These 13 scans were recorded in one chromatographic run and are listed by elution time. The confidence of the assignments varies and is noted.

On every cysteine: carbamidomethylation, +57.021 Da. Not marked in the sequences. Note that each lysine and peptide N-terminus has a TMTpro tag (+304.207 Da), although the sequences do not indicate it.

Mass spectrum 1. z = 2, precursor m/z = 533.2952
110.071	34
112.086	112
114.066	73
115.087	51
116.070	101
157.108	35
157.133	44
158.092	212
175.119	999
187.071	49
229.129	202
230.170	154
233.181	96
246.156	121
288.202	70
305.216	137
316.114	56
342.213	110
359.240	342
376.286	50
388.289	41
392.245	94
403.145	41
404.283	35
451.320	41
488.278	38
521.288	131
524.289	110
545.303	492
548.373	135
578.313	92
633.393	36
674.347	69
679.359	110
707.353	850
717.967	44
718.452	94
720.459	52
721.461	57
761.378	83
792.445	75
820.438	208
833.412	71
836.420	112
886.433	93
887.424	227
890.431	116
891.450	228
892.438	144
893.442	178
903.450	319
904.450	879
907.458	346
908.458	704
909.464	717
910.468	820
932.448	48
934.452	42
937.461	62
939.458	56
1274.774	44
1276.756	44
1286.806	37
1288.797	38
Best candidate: SEGEIAR, very strong
Precursor neutral mass: 1064.576 Da
Peak labels: Imm-R-NH3 at 112.086, y1-H2O at 157.108, y1-NH3 at 158.092, y1 at 175.119, y2-NH3 at 229.129, y2 at 246.156, intact tag at 305.216, EGE internal at 316.114, y3-NH3 at 342.213, y3 at 359.240, b1 at 392.245, y4 at 488.278, b2 at 521.288, precursor-H2O^2 at 524.289, y5 at 545.303, b3 at 578.313, y6 at 674.347, a4 at 679.359, b4 at 707.353, a5 at 792.445, b5 at 820.438

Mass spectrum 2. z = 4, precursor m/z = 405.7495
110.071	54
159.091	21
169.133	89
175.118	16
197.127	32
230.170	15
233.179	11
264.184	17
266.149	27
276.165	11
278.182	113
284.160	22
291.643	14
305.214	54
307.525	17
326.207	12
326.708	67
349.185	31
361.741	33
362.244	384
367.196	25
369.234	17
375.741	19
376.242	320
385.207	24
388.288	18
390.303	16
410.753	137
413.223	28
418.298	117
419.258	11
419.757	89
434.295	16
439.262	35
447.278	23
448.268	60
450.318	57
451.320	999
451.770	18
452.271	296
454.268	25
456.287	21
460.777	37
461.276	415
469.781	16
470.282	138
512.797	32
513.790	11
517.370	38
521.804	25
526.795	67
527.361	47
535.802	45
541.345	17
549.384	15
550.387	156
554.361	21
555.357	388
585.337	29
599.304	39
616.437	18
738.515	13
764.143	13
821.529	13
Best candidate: IHPVSTMVK, very strong
Precursor neutral mass: 1618.969 Da
Peak labels: Imm-H at 110.071, PV-CO internal at 169.133, PV internal at 197.127, PVS-H2O internal at 266.149, b2^2 at 278.182, PVS internal at 284.160, intact tag at 305.214, b3^2 at 326.708, b4^2 at 376.242, PVST internal at 385.207, a1 at 390.303, b5-H2O^2 at 410.753, b1 at 418.298, b5^2 at 419.757, y1-NH3 at 434.295, y1 at 451.320, b6-H2O^2 at 461.276, b6^2 at 470.282, b7-H2O^2 at 526.795, a2 at 527.361, b7^2 at 535.802, y2 at 550.387, b2 at 555.357, b8^2 at 585.337

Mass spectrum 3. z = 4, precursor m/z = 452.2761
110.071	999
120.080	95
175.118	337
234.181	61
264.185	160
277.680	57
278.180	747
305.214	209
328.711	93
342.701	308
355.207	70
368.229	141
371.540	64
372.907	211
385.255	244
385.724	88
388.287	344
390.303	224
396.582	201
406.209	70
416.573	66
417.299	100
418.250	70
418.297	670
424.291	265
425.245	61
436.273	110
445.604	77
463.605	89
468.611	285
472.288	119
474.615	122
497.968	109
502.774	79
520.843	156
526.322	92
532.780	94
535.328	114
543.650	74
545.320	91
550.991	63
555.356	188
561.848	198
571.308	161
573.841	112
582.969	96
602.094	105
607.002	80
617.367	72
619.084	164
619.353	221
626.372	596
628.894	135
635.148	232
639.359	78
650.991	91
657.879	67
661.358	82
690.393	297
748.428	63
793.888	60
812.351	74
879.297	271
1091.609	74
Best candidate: IHEKAFSPLR, very strong
Precursor neutral mass: 1805.075 Da
Peak labels: Imm-H at 110.071, Imm-F at 120.080, y1 at 175.118, b2^2 at 278.180, intact tag at 305.214, b3^2 at 342.701, y3-NH3 at 368.229, b4^3 at 372.907, y3 at 385.255, a1 at 390.303, b5^3 at 396.582, b1 at 418.297, b6^3 at 445.604, y9^3 at 463.605, y4 at 472.288, b7^3 at 474.615, b2 at 555.356, y7^2 at 561.848, y8-H2O^2 at 617.367, y5 at 619.353, y8^2 at 626.372, y6 at 690.393

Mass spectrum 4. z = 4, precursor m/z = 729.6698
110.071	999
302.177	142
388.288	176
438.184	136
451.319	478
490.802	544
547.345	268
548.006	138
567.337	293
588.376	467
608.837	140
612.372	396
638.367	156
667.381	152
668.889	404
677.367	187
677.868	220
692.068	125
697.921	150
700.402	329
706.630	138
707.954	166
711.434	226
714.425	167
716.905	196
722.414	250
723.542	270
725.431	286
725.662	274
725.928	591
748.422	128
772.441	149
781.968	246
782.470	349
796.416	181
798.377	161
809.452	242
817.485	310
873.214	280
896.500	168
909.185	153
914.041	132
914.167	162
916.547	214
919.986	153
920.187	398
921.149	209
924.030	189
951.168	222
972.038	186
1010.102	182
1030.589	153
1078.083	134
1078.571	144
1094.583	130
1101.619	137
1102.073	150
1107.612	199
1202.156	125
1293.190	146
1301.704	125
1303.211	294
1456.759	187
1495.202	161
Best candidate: KQDIENILHWNVTQHK, very strong
Precursor neutral mass: 2914.650 Da
Peak labels: Imm-H at 110.071, HWN internal at 438.184, y1 at 451.319, b3^2 at 490.802, b4^2 at 547.345, b9^3 at 567.337, y2 at 588.376, y7^2 at 608.837, b11^3 at 667.381, b6^2 at 668.889, y8^2 at 677.367, y8^2 13C at 677.868, b12^3 at 700.402, b7-NH3^2 at 716.905, b7^2 at 725.431, b8^2 at 781.968, b8^2 13C at 782.470, y4 at 817.485, y5 at 916.547, y6 at 1030.589

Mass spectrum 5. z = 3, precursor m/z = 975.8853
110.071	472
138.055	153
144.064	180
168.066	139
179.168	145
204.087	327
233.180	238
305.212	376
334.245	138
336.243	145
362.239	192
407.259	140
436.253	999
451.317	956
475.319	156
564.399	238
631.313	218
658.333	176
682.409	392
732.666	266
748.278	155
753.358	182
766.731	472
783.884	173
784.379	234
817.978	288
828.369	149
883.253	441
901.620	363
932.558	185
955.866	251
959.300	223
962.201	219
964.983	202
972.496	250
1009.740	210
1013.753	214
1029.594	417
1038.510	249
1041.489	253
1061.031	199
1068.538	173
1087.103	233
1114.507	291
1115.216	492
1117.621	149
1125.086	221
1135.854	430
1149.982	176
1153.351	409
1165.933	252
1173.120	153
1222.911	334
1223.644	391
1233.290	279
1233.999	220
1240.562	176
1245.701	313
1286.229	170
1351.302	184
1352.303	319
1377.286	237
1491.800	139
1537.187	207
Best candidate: MPLATSTDHGHNLQTVQLLIK, strong
Precursor neutral mass: 2924.634 Da
Peak labels: Imm-H at 110.071, intact tag at 305.212, b1 at 436.253, y1 at 451.317, y2 at 564.399, b10^2 at 658.333, b12^2 at 783.884, b12^2 13C at 784.379, b17^2 at 1068.538, b18^2 at 1125.086, b19-NH3^2 at 1173.120, y20^2 at 1245.701

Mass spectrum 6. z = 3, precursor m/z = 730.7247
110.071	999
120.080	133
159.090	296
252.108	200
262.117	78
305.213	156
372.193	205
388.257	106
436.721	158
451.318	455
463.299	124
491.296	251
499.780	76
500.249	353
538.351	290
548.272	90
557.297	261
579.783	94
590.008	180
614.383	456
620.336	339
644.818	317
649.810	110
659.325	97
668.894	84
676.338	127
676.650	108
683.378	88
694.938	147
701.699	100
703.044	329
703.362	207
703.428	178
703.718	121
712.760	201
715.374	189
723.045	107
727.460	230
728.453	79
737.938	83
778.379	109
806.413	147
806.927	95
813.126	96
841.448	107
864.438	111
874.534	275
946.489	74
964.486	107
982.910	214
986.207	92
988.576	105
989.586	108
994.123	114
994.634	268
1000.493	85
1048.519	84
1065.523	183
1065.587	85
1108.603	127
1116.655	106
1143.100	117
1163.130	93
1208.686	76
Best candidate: WEWGTTHNFLYK, very strong
Precursor neutral mass: 2189.152 Da
Peak labels: Imm-H at 110.071, Imm-F at 120.080, Imm-W at 159.090, HN internal at 252.108, NF internal at 262.117, intact tag at 305.213, y1 at 451.318, a1 at 463.299, b1 at 491.296, y2 at 614.383, b2 at 620.336, b8-H2O^2 at 649.810, y3 at 727.460, b3 at 806.413, y4 at 874.534, b5 at 964.486, y5 at 988.576, y5 13C at 989.586, b6 at 1065.523, y6-NH3 at 1108.603, y7-H2O at 1208.686

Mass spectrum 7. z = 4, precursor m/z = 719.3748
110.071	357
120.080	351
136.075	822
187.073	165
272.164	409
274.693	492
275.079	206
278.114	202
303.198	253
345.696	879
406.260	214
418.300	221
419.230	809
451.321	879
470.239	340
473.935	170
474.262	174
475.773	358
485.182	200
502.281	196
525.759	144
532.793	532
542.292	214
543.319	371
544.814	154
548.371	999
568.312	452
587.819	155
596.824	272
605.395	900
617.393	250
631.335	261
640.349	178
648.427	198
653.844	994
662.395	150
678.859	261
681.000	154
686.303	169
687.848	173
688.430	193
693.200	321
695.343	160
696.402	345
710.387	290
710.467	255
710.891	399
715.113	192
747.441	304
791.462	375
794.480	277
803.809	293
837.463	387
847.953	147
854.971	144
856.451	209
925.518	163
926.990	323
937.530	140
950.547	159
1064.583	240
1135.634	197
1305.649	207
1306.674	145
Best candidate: THFFLNAGNLCNLNYGEGPK, very strong
Precursor neutral mass: 2873.470 Da
Peak labels: Imm-H at 110.071, Imm-F at 120.080, Imm-Y at 136.075, b2^2 at 272.164, y2^2 at 274.693, CN internal at 275.079, NY internal at 278.114, y3^2 at 303.198, b3^2 at 345.696, b1 at 406.260, b4^2 at 419.230, y1 at 451.321, b5^2 at 475.773, b6^2 at 532.793, b2 at 543.319, y2 at 548.371, b7^2 at 568.312, b8-H2O^2 at 587.819, b8^2 at 596.824, y3 at 605.395, b9^2 at 653.844, a3 at 662.395, b10^2 at 710.387, b10^2 13C at 710.891, precursor-NH3^4 at 715.113, y5 at 791.462, b4 at 837.463, b5 at 950.547, b6 at 1064.583, b7 at 1135.634, b9 at 1306.674

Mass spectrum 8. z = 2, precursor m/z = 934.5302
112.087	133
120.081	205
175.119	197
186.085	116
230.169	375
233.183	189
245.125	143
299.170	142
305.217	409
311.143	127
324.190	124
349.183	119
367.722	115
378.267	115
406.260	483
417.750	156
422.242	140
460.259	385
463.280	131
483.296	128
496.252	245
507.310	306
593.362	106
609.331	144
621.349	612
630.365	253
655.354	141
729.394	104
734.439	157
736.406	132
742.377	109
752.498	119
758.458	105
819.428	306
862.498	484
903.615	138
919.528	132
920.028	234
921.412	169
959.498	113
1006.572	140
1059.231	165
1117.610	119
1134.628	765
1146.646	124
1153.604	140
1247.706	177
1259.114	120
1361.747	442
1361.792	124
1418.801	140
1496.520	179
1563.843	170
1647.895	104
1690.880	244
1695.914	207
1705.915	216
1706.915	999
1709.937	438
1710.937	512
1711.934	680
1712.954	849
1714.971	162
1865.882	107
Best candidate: TTNIQGINLLFSSR, very strong
Precursor neutral mass: 1867.046 Da
Peak labels: Imm-R-NH3 at 112.087, Imm-F at 120.081, y1 at 175.119, y2-NH3 at 245.125, IQG internal at 299.170, intact tag at 305.217, y3 at 349.183, a1 at 378.267, b1 at 406.260, y4 at 496.252, b2 at 507.310, a3 at 593.362, y5 at 609.331, b3 at 621.349, b4 at 734.439, y7-NH3 at 819.428, b5 at 862.498, b6 at 919.528, y9 at 1006.572, y10-NH3 at 1117.610, y10 at 1134.628, b8 at 1146.646, y11 at 1247.706, y12 at 1361.747

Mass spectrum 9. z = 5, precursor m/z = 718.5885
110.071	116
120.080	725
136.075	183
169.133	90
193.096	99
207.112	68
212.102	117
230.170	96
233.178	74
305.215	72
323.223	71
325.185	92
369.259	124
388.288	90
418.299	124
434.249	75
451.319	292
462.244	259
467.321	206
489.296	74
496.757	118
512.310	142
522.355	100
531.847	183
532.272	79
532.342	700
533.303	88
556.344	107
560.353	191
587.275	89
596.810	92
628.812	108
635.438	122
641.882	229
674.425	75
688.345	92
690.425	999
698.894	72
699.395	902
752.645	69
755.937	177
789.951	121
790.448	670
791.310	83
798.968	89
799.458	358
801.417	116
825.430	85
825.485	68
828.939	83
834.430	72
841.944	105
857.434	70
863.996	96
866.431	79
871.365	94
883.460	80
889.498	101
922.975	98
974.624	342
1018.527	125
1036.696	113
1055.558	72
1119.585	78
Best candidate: KPVEGYDISFLITNFHTEQM[+15.9949]YK, very strong
Precursor neutral mass: 3587.906 Da
Peak labels: Imm-H at 110.071, Imm-F at 120.080, Imm-Y at 136.075, intact tag at 305.215, b1^2 at 369.259, y1 at 451.319, b3^2 at 467.321, b4^2 at 531.847, b5^2 at 560.353, y7^2 at 628.812, b6^2 at 641.882, b7^2 at 699.395, b8^2 at 755.937, b9-H2O^2 at 790.448, b9^2 at 799.458, y11-CH4SO^2 at 834.430, y11-H2O^2 at 857.434, b10-H2O^2 at 863.996, y11^2 at 866.431, y12^2 at 922.975, y5 at 1018.527, y6-CH4SO at 1055.558

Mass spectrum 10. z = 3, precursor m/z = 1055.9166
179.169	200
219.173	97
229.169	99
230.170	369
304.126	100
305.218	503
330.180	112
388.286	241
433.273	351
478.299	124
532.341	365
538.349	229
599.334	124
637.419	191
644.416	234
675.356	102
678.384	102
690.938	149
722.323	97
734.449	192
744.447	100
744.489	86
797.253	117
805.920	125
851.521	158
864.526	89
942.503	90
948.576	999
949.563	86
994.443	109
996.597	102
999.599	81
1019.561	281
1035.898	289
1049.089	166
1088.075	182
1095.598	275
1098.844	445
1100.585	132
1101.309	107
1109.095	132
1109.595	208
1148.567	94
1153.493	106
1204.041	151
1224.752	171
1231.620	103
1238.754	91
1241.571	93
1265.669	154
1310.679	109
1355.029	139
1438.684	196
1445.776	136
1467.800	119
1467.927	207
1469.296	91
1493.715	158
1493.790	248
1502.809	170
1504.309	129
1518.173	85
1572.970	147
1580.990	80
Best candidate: GAVLVCDMSSNFLSKPVDVSK, very strong
Precursor neutral mass: 3164.728 Da
Peak labels: b2 at 433.273, b3 at 532.341, y2 at 538.349, y3 at 637.419, y7^2 at 690.938, y8^2 at 734.449, b5 at 744.489, y5 at 851.521, y10^2 at 864.526, y6 at 948.576, y13-H2O^2 at 999.599, b7 at 1019.561, b15-H2O^2 at 1100.585, b15^2 at 1109.595, b11 at 1438.684, y8 at 1467.927, y9 at 1580.990

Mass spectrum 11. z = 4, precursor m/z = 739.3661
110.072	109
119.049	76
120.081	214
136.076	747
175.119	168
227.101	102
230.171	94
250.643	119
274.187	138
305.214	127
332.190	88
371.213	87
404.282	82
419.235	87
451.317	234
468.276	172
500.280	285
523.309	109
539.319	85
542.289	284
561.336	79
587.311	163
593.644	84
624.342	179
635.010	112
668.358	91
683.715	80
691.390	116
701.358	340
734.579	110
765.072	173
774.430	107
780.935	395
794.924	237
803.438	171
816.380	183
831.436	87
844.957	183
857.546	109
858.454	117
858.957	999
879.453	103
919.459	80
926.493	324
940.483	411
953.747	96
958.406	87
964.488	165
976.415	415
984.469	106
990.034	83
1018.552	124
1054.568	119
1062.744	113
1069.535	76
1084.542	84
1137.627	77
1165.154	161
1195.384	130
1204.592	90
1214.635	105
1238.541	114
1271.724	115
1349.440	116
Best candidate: YAEYFLRPMLQYVCDNSPEVR, very strong
Precursor neutral mass: 2953.435 Da
Peak labels: Imm-F at 120.081, Imm-Y at 136.076, y1 at 175.119, PE internal at 227.101, y4^2 at 250.643, y2 at 274.187, intact tag at 305.214, b1 at 468.276, y4 at 500.280, b2 at 539.319, y5 at 587.311, b7^2 at 624.342, b3 at 668.358, y6 at 701.358, b10^2 at 794.924, y7 at 816.380, b4 at 831.436, b11^2 at 858.957, b12^2 at 940.483, y8-H2O at 958.406, y8 at 976.415, b13^2 at 990.034, y10 at 1238.541

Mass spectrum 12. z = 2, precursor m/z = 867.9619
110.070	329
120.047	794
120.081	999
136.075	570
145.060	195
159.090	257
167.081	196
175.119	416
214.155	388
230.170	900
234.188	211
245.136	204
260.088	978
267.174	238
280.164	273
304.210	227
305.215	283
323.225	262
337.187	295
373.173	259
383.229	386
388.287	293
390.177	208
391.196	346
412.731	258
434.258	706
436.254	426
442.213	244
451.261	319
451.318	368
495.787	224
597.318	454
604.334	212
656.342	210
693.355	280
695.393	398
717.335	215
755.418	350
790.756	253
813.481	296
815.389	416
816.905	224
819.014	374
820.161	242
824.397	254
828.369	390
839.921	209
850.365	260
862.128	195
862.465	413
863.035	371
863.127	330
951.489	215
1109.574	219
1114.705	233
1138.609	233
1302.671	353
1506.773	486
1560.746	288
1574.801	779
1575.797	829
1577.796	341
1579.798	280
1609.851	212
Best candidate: EYPVTLMQFFR, strong
Precursor neutral mass: 1733.909 Da
Peak labels: Imm-F at 120.081, Imm-Y at 136.075, y1 at 175.119, intact tag at 305.215, b1 at 434.258, b2 at 597.318, y6-NH3 at 824.397, b7 at 1138.609

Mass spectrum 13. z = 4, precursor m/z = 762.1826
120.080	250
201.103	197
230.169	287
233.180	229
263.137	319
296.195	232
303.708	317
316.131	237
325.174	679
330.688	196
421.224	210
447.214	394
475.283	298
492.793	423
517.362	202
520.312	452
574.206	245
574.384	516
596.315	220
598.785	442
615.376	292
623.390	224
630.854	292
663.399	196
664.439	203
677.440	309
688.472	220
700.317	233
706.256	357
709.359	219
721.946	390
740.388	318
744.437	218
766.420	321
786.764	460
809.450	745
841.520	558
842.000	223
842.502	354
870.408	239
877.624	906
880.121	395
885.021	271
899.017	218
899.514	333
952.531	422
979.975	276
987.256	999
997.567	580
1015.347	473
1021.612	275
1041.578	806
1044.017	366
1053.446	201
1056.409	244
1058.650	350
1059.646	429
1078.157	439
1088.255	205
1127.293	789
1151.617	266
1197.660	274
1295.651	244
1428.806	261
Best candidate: LVFDIPVFHPLVDPTSGELDVK, weak
Precursor neutral mass: 3044.701 Da
Peak labels: Imm-F at 120.080, b2 at 517.362, b3 at 664.439, b12^2 at 841.520, b13^2 at 899.017, b13^2 13C at 899.514, b16^2 at 1041.578

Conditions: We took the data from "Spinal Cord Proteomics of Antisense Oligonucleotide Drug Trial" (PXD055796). The sample comes from Homo sapiens. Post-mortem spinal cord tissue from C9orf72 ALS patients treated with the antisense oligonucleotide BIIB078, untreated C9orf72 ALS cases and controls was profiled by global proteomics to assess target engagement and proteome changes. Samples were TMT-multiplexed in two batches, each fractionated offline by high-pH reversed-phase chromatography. The sample: run type: fraction series; material: spinal cord tissue; extract: high-pH reversed-phase peptide fraction; fraction: 25. Peptides were generated by digestion with trypsin. Fragmentation was carried out by HCD, with Orbitrap Astral as the instrument.